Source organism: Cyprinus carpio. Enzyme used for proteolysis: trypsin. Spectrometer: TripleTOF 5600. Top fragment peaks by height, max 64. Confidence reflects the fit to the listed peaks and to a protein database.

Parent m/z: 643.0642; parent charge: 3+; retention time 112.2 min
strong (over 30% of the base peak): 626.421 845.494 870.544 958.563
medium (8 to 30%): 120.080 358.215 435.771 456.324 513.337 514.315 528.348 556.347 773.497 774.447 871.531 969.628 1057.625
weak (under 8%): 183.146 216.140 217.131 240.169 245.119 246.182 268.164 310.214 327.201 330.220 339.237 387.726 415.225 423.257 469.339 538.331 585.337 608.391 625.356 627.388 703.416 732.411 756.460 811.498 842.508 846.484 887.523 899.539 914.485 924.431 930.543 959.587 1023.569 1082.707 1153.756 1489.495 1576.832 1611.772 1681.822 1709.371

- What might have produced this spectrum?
  SKGLGIFAAIVPFIGPIVK
Reliability: 99%
Competing matches: none

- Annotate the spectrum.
  120.080 = F immonium | 246.182 = y2+ | 268.164 = int IGP | 310.214 = int IVP | 358.215 = int PFI | 387.726 = b8++ | 435.771 = y8++ | 456.324 = y4+ | 513.337 = y5+ | 528.348 = a6+ | 538.331 = b6-H2O+ | 556.347 = b6+ | 626.421 = y6+ | 703.416 = b7+ | 756.460 = y7-NH3+ | 773.497 = y7+ | 774.447 = b8+ | 845.494 = b9+ | 870.544 = y8+ | 958.563 = b10+ | 969.628 = y9+ | 1057.625 = b11+ | 1082.707 = y10+ | 1153.756 = y11+